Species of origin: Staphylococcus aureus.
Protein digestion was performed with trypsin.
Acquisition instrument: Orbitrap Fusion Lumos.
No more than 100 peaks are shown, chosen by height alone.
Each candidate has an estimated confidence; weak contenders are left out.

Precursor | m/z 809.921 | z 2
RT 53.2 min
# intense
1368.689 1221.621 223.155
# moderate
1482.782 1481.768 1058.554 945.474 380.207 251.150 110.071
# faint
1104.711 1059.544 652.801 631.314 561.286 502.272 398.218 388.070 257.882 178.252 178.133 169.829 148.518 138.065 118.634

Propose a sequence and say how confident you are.
HIFYLSNIENNVR (secure, 99%)

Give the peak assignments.
imm. H = 110.07 | a2 = 223.16 | b2 = 251.15 | b3-H2O = 380.21 | b3 = 398.22 | y4 = 502.27 | b4 = 561.29 | y5 = 631.31 | y8 = 945.47 | y9 = 1058.55 | y10 = 1221.62 | y11 = 1368.69 | y12 = 1481.77 | y12 isotope = 1482.78

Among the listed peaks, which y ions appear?
y4, y5, y8, y9, y10, y11 and y12.

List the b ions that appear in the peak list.
b2, b3 and b4.

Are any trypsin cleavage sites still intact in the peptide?
None present.